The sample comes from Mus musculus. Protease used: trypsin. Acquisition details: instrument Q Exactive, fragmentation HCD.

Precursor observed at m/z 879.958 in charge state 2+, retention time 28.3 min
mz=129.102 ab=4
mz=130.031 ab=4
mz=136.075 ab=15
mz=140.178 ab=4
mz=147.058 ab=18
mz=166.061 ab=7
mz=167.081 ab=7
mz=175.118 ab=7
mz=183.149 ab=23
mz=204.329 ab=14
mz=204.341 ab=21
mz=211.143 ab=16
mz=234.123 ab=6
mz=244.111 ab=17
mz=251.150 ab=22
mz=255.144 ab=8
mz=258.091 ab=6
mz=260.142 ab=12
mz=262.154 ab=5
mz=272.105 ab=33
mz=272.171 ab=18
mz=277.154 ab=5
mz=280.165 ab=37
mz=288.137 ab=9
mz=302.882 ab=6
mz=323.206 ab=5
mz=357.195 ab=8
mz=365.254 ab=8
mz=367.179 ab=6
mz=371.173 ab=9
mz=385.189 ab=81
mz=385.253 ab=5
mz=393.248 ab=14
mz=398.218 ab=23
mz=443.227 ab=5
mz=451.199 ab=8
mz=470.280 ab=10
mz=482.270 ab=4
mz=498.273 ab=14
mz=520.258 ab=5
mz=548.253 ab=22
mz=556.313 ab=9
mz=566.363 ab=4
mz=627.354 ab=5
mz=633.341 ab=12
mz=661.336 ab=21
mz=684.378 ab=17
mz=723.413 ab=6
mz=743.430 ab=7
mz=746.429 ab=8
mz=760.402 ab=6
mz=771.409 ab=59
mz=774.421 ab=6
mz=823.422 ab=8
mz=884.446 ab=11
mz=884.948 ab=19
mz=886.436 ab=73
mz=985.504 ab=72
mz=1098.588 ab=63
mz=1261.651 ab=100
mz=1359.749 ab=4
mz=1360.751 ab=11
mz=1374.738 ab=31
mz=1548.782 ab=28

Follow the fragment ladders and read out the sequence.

The precursor at m/z 879.958 with charge 2+ has a neutral mass of 1757.901 Da.

The y series is read from the C-terminus and starts from water plus a proton (19.018):
y1 175.118: +156.100 = R
y2 272.171: +97.053 = P
y3 385.253: +113.082 = L/I
y(n) 627.354: +242.101 = a gap consistent with N + Q
y(n) 684.378: +57.024 = G
y(n) 771.409: +87.031 = S
y(n) 886.436: +115.027 = D
y(n) 985.504: +99.068 = V
y(n) 1098.588: +113.084 = L/I
y(n) 1261.651: +163.063 = Y
y(n) 1374.738: +113.087 = L/I
y(n) 1548.782: +174.044 = residues not identified by this step
Last y ion to MH+: 210.13 = a gap consistent with L/I + P

In the b series, reading runs from the N-terminus and begins at a proton (1.007):
b2 211.143: +210.136 = a gap consistent with L/I + P
b(n) 385.189: +174.046 = perhaps S + S
b(n) 498.273: +113.084 = L/I
b(n) 661.336: +163.063 = Y
b(n) 774.421: +113.085 = L/I

Reading, N- to C-terminus: <gap 210.136><gap 174.046>LYLVDSG<gap 242.101>LPR (unresolved stretches are given as masses). I and L are not distinguished.

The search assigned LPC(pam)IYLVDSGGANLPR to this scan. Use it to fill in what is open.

- LP: calculated 210.137, observed 210.136
- C(pam): calculated 174.046, observed 174.046
- GAN: calculated 242.102, observed 242.101
Total: 1757.913 Da calculated, 1757.901 Da from the precursor.

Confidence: 0.90
Assignments: {"175.118": "y1", "272.171": "y2", "385.253": "y3", "627.354": "y6", "684.378": "y7", "771.409": "y8", "886.436": "y9", "985.504": "y10", "1098.588": "y11", "1261.651": "y12", "1374.738": "y13", "1548.782": "y14", "823.422": "y15++", "211.143": "b2", "385.189": "b3", "498.273": "b4", "661.336": "b5", "774.421": "b6", "255.144": "y2-NH3", "482.270": "y4-NH3", "367.179": "b3-H2O", "183.149": "a2", "357.195": "a3", "470.280": "a4", "633.341": "a5", "746.429": "a6", "244.111": "PC(pam)-CO internal", "260.142": "C(pam)I-CO internal", "272.105": "PC(pam) internal", "277.154": "IY internal", "288.137": "C(pam)I internal", "451.199": "C(pam)IY internal", "548.253": "PC(pam)IY internal", "760.402": "PC(pam)IYLV internal", "136.075": "immonium Y"}